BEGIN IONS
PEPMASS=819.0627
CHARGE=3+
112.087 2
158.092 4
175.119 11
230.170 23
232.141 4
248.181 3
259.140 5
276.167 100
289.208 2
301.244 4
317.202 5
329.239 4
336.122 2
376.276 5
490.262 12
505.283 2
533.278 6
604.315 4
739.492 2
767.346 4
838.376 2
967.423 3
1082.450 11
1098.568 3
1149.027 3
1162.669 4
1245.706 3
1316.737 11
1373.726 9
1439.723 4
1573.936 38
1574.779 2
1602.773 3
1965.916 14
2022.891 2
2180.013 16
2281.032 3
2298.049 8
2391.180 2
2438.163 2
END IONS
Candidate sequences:
  (tmt)-SSEAM(diox)AEDK(tmt)YTFDVDTR (confidence 0.90)
Elemental formula: C98[13C]8H165N23[15N]2O39S
Theoretical neutral mass: 2454.1626 Da
Error: +1.5 ppm
Intensity explained: 70%
Bonds covered: 12 of 16
From protein: Large ribosomal subunit protein uL23 (rplW, Q99S23)
Residues: 16-32
Neutral mass: 2454.166 Da
Order not fixed by the main ion series: S2-E3, T11-D13, V14-D15
Interpreted peaks:
| m/z | ion |
|---|---|
| 276.167 | y2 |
| 230.170 | tag ion |
| 2180.013 | b15 |
| 1965.916 | b13 |
| 490.262 | y4 |
| 175.119 | y1 |
| 1082.450 | b8 |
| 1373.726 | y9 |
| 533.278 | b3 |
| 259.140 | y2-NH3 |
| 317.202 | b1 |
| 767.346 | b5 |
| 158.092 | y1-NH3 |
| 1439.723 | b9 |
| 604.315 | b4 |
| 967.423 | b7 |
| 1602.773 | b10 |
| 505.283 | a3 |
| 1574.779 | a10 |
| 289.208 | a1 |
| 838.376 | b6 |
| 112.087 | immonium R-NH3 |

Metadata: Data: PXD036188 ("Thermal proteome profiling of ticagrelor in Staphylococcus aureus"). The sample originates from Staphylococcus aureus. Recorded for this sample: tmt mix: ticagrelor doses and temperatures (2D thermal proteome profiling). The protein sample was treated with trypsin for digestion. The peptides were measured on Q Exactive.